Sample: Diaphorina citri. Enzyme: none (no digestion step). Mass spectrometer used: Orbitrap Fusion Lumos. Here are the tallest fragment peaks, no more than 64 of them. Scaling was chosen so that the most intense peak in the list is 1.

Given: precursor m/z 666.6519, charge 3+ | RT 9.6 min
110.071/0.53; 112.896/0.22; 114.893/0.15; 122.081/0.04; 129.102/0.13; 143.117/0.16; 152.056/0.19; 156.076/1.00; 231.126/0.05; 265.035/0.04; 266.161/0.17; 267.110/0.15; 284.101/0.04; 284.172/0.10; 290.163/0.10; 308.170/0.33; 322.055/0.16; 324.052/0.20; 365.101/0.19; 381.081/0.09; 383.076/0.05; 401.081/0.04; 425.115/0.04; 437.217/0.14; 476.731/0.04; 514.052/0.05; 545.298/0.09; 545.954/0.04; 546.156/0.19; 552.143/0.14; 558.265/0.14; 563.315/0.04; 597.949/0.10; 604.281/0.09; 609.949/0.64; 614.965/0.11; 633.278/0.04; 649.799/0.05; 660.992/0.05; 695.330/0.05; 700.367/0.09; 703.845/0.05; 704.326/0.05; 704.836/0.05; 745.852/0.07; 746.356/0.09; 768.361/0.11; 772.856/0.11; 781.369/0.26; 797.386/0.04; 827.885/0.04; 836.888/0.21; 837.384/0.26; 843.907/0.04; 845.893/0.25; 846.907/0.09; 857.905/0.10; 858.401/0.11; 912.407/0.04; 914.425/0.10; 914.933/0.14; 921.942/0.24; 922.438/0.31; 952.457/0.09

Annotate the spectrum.
156.076 y1+ +H; 284.172 y2+ +K; 563.315 y5+ +AAH; 700.367 y6+ +H; 952.457 y8+ +HD; 476.731 y8++; 695.330 y12++; 745.852 y13++ +T; 781.369 y14++ +A; 845.893 y15++ +E; 914.425 y16++ +H; 609.949 y16+++; 308.170 b3+ +AVH; 437.217 b4+ +E; 649.799 b12++; 857.905 b16++; 921.942 b17++ +K; 266.161 y2-H2O+; 797.386 y7-H2O+; 772.856 y14-NH3++; 836.888 y15-H2O++; 837.384 y15-NH3++; 290.163 b3-H2O+; 143.117 a2+; 267.110 int. HE; 110.071 imm H; 746.356 y13++ iso1; 858.401 b16++ iso1; 914.933 y16++ iso1; 922.438 b17++ iso1

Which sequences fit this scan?
AVHEATGHKDHDHAAHKH
Assignment confidence: 99%